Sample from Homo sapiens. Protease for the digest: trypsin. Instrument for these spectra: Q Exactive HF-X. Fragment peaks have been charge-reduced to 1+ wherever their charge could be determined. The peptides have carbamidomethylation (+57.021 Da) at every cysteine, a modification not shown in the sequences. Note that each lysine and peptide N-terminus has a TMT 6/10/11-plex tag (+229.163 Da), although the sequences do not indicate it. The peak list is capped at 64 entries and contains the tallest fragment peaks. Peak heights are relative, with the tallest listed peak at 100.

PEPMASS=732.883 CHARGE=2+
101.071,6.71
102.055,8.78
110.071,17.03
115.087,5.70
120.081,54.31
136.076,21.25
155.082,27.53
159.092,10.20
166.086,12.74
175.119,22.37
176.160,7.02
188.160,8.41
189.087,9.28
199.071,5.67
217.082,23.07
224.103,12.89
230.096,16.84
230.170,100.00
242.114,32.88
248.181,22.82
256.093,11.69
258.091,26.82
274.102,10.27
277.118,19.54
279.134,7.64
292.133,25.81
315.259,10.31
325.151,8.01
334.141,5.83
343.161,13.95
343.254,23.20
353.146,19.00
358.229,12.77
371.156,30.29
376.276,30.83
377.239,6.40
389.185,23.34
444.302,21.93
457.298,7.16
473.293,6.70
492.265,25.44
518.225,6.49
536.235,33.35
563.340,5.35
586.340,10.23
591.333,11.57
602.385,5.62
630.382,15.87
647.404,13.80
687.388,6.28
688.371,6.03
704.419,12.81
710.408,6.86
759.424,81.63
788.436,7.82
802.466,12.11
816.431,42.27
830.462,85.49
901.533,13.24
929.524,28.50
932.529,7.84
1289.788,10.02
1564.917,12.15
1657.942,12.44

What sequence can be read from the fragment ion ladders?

From precursor m/z 732.883 and charge 2+, the neutral mass comes to 1463.751 Da.

b series, N-terminal residue first, counted from a proton (1.007):
b1 358.229: +357.222 = Q with the terminal +229.16
b2 457.298: +99.069 = V
b3 586.340: +129.042 = E
b4 687.388: +101.048 = T
b5 816.431: +129.043 = E
b6 929.524: +113.093 = L/I
Delta (MH+ - H2O - last b): 517.22 = unidentified residues

Combined: QVETEL{517.22}. These steps give only the mass of each gap. Mass does not tell L from I, so L stands for either.

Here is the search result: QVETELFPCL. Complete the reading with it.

- FPC(cam)L: calculated 517.236, observed 517.22
Total: 1463.753 Da calculated, 1463.751 Da from the precursor.

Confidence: 0.99
Annotated peaks: Imm-Q (101.07) | Imm-E (102.06) | Imm-F (120.08) | intact tag (230.17) | y2 (292.13) | b1 (358.23) | y3 (389.19) | b2 (457.30) | b3 (586.34) | b4 (687.39) | a5 (788.44) | b5 (816.43) | b6 (929.52)